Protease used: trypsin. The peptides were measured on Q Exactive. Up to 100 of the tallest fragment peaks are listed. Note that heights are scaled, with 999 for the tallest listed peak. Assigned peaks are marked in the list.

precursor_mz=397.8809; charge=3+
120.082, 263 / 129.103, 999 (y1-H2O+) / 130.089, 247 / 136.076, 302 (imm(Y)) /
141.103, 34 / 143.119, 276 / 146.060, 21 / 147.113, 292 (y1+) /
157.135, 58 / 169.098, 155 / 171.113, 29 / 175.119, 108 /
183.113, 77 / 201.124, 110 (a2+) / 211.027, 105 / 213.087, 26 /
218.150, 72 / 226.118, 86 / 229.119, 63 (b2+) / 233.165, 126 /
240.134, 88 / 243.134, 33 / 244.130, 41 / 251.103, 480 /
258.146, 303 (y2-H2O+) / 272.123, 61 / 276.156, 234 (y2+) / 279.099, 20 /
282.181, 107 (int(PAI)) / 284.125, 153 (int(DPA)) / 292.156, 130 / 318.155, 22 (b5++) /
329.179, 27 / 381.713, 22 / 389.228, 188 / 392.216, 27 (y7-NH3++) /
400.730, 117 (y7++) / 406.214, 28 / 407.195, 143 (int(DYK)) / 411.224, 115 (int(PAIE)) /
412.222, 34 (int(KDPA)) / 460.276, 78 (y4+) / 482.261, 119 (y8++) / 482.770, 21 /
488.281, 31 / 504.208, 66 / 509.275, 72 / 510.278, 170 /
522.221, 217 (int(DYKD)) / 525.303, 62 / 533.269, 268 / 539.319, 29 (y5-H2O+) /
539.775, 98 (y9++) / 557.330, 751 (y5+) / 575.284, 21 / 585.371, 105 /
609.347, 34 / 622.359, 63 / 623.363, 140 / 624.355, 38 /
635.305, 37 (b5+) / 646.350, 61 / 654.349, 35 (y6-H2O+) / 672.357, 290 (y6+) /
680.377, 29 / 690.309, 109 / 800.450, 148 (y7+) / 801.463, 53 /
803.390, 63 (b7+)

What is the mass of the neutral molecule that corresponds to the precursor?
Computed: 1190.621 Da. Method: (m/z − 1.00728) × 3.

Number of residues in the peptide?
It contains 10 residues.

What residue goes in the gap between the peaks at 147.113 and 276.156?
Measured gap 129.043 versus residue mass 129.043: a match to glutamate (E).

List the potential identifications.
IDYKDPAIEK
Certainty: near certain

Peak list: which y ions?
y1, y2, y4, y5, y6, y7, y8 and y9.

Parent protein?
Parvulin-like PPIase (BruAb1_1919, Q57AV6), residues 297 to 306.